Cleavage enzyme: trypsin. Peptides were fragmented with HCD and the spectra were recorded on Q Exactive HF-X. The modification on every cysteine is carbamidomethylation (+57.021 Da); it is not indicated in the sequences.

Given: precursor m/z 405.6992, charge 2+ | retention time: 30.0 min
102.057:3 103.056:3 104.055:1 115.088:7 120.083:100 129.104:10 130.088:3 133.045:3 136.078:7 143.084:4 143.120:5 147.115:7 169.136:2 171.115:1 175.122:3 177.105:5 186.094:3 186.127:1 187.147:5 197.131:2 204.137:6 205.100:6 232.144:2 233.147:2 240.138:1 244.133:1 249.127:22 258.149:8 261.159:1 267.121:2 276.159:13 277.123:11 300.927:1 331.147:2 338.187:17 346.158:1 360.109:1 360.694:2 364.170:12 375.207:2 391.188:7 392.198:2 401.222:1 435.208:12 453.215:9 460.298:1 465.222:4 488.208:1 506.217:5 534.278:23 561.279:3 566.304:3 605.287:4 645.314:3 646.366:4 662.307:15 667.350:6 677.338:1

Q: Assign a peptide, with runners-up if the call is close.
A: FEVACGK, 0.99

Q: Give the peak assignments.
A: 102.057 [imm. E] | 120.083 [imm. F] | 129.104 [y1-H2O] | 130.088 [y1-NH3] | 133.045 [imm. C(cam)] | 143.120 [int. VA-CO] | 147.115 [y1] | 171.115 [int. VA] | 186.127 [y2-H2O] | 204.137 [y2] | 249.127 [a2] | 277.123 [b2] | 331.147 [int. VAC] | 346.158 [y3-H2O] | 364.170 [y3] | 435.208 [y4] | 534.278 [y5] | 645.314 [y6-H2O]
Further peaks fit a co-eluting peptide: FGVDEDK, charge 2, m/z 405.19; its peaks: 205.100 [b2] | 391.188 [y3] | 506.217 [y4] | 605.287 [y5] | 662.307 [y6]